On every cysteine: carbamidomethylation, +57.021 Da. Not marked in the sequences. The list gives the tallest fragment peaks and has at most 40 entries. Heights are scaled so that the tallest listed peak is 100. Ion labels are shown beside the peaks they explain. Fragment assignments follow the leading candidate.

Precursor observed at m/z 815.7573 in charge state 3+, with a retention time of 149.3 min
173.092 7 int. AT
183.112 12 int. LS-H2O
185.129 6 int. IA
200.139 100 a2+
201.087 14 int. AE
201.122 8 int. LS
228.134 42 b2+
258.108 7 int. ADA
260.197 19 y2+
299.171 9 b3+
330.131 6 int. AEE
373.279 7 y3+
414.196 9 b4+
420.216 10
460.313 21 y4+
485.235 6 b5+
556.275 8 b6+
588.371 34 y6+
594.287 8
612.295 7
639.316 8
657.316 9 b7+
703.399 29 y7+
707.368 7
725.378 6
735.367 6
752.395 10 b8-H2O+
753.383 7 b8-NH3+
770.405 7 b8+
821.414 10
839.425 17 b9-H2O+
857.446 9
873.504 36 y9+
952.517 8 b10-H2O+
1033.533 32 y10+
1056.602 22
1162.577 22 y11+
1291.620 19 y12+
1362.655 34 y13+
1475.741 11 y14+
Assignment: NIADAATLSLIAEECGLDGASLLK (confidence 99%)
Mods: only the fixed ones
Formula: C104H177N27O38S
Theoretical neutral mass: 2444.2469 Da
Intensity explained: 86%
Bonds covered: 18 of 23
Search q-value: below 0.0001
Source protein: 2-hydroxychromene-2-carboxylate isomerase (Rmet_2968, Q1LJ35)
Residues: 126-149
Organism: Cupriavidus metallidurans
Measured neutral mass: 2444.250 Da

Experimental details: Sample organism: Cupriavidus metallidurans CH34. The sample: medium: Tris-buffered mineral salt medium with sodium gluconate. Cleavage enzyme: trypsin. Instrument: Orbitrap Exploris 480; fragmentation: HCD.